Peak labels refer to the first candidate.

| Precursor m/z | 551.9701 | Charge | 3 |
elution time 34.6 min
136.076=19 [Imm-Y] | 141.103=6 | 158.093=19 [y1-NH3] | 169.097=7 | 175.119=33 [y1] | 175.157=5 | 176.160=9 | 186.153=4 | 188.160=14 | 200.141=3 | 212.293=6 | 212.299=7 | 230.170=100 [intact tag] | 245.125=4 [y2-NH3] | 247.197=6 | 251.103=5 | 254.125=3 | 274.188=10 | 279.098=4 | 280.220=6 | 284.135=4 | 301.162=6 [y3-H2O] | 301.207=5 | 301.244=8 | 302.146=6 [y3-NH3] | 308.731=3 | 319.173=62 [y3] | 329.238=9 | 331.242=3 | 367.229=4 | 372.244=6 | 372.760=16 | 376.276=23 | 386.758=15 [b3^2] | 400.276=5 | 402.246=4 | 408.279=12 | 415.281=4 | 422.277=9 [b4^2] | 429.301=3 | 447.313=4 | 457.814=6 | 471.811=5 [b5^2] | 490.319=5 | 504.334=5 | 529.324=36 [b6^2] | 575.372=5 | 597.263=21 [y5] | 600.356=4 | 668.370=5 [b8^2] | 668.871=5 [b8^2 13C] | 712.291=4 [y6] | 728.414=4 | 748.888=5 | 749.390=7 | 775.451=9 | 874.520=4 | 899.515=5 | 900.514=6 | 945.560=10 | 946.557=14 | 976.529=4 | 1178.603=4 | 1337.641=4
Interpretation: (+229.16)-K(+229.16)GQAVDYDGSR (confident, 99%)
Chemical formula: C65[13C]8H118N18[15N]2O23; Bonds covered: 6 of 10; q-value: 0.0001; Organism: Mus musculus; Precursor neutral mass: 1652.888 Da; Order taken from the database: K1-Q3, Y7-D8, G9-S10

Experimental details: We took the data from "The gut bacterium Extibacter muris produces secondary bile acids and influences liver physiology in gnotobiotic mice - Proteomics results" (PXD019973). The origin of the sample is Mus musculus. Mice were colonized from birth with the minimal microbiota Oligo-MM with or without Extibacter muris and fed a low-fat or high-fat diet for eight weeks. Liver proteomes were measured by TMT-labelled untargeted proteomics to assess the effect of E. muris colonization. The sample: material: liver. Enzyme used for proteolysis: trypsin. Instrument for these spectra: Q Exactive HF.